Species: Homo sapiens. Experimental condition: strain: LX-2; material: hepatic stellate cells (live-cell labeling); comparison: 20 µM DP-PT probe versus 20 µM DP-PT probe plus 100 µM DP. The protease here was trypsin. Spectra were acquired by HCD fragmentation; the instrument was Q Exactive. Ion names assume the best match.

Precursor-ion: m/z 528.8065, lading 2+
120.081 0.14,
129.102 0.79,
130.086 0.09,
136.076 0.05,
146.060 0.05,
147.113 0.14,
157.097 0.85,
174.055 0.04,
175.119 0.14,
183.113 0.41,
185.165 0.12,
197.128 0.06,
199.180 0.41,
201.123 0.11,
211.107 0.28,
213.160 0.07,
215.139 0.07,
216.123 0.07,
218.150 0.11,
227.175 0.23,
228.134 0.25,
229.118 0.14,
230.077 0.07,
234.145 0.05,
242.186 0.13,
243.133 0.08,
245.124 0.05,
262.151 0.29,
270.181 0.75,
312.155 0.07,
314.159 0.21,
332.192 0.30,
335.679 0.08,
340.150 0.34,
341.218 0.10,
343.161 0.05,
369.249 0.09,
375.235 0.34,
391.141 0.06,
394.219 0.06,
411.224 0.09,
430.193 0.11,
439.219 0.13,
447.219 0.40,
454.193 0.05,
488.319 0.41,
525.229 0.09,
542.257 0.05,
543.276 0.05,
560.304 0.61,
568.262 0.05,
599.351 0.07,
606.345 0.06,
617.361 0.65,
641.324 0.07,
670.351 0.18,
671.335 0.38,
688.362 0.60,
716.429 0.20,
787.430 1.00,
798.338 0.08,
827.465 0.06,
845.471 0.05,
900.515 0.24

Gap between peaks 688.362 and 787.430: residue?
The interval measures 99.068 and matches valine (V), residue mass 99.068.

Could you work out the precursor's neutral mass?
1055.598 Da, which is the difference m/z − 1.00728 multiplied by 2.

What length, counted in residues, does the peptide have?
A total of 9 residues.

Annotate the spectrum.
mz,ion
147.11,y1
218.15,y2
332.19,y3
447.22,y4
560.30,y5
688.36,y6
787.43,y7
394.22,y7 2+
900.52,y8
157.10,b1
270.18,b2
369.25,b3
130.09,y1-NH3
201.12,y2-NH3
430.19,y4-NH3
543.28,y5-NH3
670.35,y6-H2O
671.34,y6-NH3
335.68,y6-H2O 2+
129.10,a1
242.19,a2
185.17,IV-CO internal
213.16,IV internal
228.13,VQ internal
229.12,ID internal
230.08,DN internal
341.22,IVQ internal
343.16,IDN internal

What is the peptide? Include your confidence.
- (+43.01)-LIVQIDNAK (90%)